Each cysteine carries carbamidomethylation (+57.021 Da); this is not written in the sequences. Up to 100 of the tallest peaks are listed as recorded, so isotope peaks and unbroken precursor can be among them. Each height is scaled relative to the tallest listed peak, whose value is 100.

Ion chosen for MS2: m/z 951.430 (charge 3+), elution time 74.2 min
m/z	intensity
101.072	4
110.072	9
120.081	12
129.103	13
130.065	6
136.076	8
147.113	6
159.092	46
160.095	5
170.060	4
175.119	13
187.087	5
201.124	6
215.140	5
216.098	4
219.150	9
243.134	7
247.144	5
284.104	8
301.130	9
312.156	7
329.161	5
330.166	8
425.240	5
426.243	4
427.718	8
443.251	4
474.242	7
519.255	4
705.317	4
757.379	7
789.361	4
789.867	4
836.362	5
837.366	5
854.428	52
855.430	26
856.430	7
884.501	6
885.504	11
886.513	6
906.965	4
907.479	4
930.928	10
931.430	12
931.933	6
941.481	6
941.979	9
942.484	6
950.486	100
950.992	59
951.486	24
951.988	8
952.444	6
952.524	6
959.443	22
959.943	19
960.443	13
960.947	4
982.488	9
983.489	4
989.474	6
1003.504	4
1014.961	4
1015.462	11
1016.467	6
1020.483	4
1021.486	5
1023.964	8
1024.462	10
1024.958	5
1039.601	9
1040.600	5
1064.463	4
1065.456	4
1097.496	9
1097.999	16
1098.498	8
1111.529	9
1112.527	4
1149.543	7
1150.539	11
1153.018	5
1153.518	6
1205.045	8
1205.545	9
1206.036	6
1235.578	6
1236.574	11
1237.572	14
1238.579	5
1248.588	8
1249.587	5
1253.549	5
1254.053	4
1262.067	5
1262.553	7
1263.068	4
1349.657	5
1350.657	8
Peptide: AAWNSQFEGPWNSQHEQPPWGGGQR picked at isotope +1
How sure: 90%
Molecular formula: C127H171N39O38
Monoisotopic mass: 2850.2647 Da
Protein's organism: Homo sapiens
Peak annotations:
| m/z | ion |
|---|---|
| 854.428 | y8 |
| 159.092 | imm(W) |
| 855.430 | y8 isotope |
| 959.443 | y17^2+ |
| 959.943 | y17^2+ isotope |
| 1097.999 | y19^2+ isotope |
| 960.443 | y17^2+ 2nd isotope |
| 175.119 | y1 |
| 120.081 | imm(F) |
| 931.430 | y16^2+ isotope |
| 1015.462 | y18-H2O^2+ isotope |
| 1024.462 | y18^2+ isotope |
| 930.928 | y16^2+ |
| 982.488 | y9 |
| 1097.496 | y19^2+ |
| 301.130 | int WN |
| 1111.529 | y10 |
| 110.072 | imm(H) |
| 1205.545 | y21^2+ isotope |
| 1023.964 | y18^2+ |
| 427.718 | y8^2+ |
| 1205.045 | y21^2+ |
| 1098.498 | y19^2+ 2nd isotope |
| 1248.588 | y11 |
| 757.379 | y7 |
| 474.242 | y5 |
| 856.430 | y8 2nd isotope |
| 931.933 | y16^2+ 2nd isotope |
| 1206.036 | y21^2+ 2nd isotope |
| 1153.518 | y20-NH3^2+ isotope |
| 1024.958 | y18^2+ 2nd isotope |
| 1253.549 | y22-NH3^2+ |
| 329.161 | b3 |
| 1249.587 | y11 isotope |
| 160.095 | imm(W) isotope |
| 1262.067 | y22^2+ |
| 1153.018 | y20-NH3^2+ |
| 983.489 | y9 isotope |
| 101.072 | imm(Q) |
| 789.361 | y14^2+ |
| 789.867 | y14^2+ isotope |
| 960.947 | y17^2+ 3rd isotope |
| 1112.527 | y10 isotope |
| 1254.053 | y22-NH3^2+ isotope |
| 216.098 | int SQ |
| 1014.961 | y18-H2O^2+ |

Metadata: Source species: Homo sapiens. Experimental condition: material: bladder tissue; method: LC-MS/MS, Q Exactive HF. Method used for fragmentation: HCD.